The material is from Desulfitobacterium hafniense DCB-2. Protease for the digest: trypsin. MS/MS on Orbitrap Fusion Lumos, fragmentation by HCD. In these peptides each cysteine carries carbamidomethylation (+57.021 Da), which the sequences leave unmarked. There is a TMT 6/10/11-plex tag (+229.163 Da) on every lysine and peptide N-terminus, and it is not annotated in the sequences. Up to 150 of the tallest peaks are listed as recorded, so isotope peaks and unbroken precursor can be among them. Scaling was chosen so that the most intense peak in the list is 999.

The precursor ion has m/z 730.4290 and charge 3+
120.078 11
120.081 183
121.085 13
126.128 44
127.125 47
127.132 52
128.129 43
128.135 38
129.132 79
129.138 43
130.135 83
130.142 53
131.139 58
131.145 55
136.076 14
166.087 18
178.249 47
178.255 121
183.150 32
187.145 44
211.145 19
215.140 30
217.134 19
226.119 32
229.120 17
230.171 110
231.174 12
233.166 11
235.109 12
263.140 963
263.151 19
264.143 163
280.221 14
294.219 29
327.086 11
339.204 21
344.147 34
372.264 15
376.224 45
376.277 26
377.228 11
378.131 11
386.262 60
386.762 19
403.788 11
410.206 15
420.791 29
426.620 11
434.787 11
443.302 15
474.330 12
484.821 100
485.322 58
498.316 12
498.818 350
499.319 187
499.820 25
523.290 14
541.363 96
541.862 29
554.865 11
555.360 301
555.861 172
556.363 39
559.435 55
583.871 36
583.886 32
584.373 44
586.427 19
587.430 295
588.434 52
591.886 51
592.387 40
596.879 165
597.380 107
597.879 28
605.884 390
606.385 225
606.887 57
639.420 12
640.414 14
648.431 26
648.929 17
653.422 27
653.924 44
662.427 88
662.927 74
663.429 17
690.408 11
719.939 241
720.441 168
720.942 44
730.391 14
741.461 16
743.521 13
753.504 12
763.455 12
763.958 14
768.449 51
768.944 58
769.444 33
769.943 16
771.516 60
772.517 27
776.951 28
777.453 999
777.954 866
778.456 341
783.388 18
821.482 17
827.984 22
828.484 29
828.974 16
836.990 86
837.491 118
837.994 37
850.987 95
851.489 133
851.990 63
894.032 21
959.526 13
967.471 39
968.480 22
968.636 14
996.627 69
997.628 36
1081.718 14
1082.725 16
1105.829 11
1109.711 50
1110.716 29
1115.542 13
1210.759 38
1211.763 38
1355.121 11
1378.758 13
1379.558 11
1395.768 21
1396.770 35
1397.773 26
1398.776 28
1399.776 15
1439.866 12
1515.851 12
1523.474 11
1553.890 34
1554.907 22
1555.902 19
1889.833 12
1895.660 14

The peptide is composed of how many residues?
Its length is 15 residues.

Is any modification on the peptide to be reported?
No, nothing to report.

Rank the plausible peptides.
KPSPQLTIDDFILPF
Conf.: very strong, 99%

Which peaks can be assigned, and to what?
* 777.453 = b10²⁺
* 263.140 = y2
* 777.954 = b10²⁺ iso1
* 605.884 = b7²⁺
* 498.818 = b5²⁺
* 778.456 = b10²⁺ iso2
* 555.360 = b6²⁺
* 587.430 = b1
* 719.939 = b9²⁺
* 606.385 = b7²⁺ iso1
* 499.319 = b5²⁺ iso1
* 120.081 = immonium F
* 555.861 = b6²⁺ iso1
* 720.441 = b9²⁺ iso1
* 596.879 = b7-H2O²⁺
* 264.143 = y2 iso1
* 851.489 = b11²⁺ iso1
* 230.171 = cleaved tag
* 597.380 = b7-H2O²⁺ iso1
* 850.987 = b11²⁺
* 662.427 = b8²⁺
* 130.135 = tag reporter
* 129.132 = tag reporter
* 662.927 = b8²⁺ iso1
* 996.627 = b5
* 851.990 = b11²⁺ iso2
* 771.516 = b3
* 386.262 = b3²⁺
* 768.944 = b10-NH3²⁺
* 131.139 = tag reporter
* 606.887 = b7²⁺ iso2
* 131.145 = tag reporter
* 559.435 = a1
* 130.142 = tag reporter
* 127.132 = tag reporter
* 588.434 = b1 iso1
* 768.449 = b10-H2O²⁺
* 1109.711 = b6
* 127.125 = tag reporter
* 376.224 = y3
* 720.942 = b9²⁺ iso2
* 187.145 = int LT-CO
* 126.128 = tag reporter
* 129.138 = tag reporter
* 128.129 = tag reporter
* 556.363 = b6²⁺ iso2
* 1210.759 = b7
* 128.135 = tag reporter
* 1211.763 = b7 iso1
* 997.628 = b5 iso1
* 344.147 = int IDD
* 1553.890 = b10
* 769.444 = b10-NH3²⁺ iso1
* 226.119 = int PQ
* 183.150 = int LP-CO
* 215.140 = int LT
* 294.219 = b1²⁺
* 1110.716 = b6 iso1
* 597.879 = b7-H2O²⁺ iso2
* 772.517 = b3 iso1
* 653.422 = b8-H2O²⁺
* 499.820 = b5²⁺ iso2
* 339.204 = int PQL
* 211.145 = int LP
* 386.762 = b3²⁺ iso1
* 166.087 = y1
* 663.429 = b8²⁺ iso2
* 229.120 = int ID
* 1082.725 = a6 iso1
* 769.943 = b10-NH3²⁺ iso2
* 410.206 = int PSPQ
* 968.636 = a5
* 523.290 = int PSPQL
* 1081.718 = a6
* 121.085 = immonium F iso1
* 743.521 = a3
* 231.174 = cleaved tag iso1
* 753.504 = b3-H2O
* 377.228 = y3 iso1
* 434.787 = b4²⁺
* 378.131 = int DDF

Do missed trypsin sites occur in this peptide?
Zero.

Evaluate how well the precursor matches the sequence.
By calculation the m/z is 730.4256, which means an error of +4.7 ppm.

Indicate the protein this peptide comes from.
Transposase (Dhaf_4186, B8FTV1), residues 4 to 18.